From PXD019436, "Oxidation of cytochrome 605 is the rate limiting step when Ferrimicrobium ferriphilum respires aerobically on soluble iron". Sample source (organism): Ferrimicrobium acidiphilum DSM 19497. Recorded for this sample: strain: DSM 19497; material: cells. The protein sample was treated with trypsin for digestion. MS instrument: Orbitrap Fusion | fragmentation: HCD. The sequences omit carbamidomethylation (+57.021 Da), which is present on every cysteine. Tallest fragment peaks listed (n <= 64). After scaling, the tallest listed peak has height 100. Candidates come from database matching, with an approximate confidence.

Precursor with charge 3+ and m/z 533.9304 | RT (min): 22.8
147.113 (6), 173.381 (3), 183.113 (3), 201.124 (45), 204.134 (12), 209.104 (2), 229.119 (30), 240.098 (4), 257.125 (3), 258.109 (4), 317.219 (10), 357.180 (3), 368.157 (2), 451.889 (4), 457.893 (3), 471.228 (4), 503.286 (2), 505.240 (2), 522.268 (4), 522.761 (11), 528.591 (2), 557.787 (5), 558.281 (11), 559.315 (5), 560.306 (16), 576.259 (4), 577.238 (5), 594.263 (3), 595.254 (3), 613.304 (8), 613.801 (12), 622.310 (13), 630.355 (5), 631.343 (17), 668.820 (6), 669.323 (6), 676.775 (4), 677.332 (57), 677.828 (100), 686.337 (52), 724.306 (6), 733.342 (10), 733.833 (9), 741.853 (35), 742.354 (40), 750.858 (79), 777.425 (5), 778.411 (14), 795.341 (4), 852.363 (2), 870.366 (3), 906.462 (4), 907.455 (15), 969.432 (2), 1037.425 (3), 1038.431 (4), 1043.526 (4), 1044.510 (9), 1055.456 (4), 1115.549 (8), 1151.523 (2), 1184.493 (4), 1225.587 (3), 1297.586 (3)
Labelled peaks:
  147.113 y1+ +K
  204.134 y2+ +G
  317.219 y3+ +L
  503.286 y5+ +GQ[Deamidated]
  560.306 y6+ +G
  631.343 y7+ +A
  778.411 y8+ +F
  907.455 y9+ +E
  1044.510 y10+ +H
  522.761 y10++
  1115.549 y11+ +A
  558.281 y11++
  622.310 y12++ +Q
  686.337 y13++ +Q
  457.893 y13+++
  750.858 y14++ +E
  229.119 b2+ +VE
  357.180 b3+ +Q
  1225.587 y12-H2O+
  613.304 y12-H2O++
  613.801 y12-NH3++
  677.332 y13-H2O++
  677.828 y13-NH3++
  741.853 y14-H2O++
  201.124 a2+
  209.104 int. AH
  240.098 int. EQ-H2O
  257.125 int. QQ
  258.109 int. EQ
  742.354 y14-H2O++ isotope
Best hit: VEQQAHEFAGGQ[Deamidated]LGK
P(correct): 95%
PTMs: deamidation on Q12
Precursor mass error: +0.3 ppm
Backbone bonds with an ion: 13 of 14
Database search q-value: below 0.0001
Organism: Ferrimicrobium acidiphilum
Order not fixed by the main ion series: G11-Q12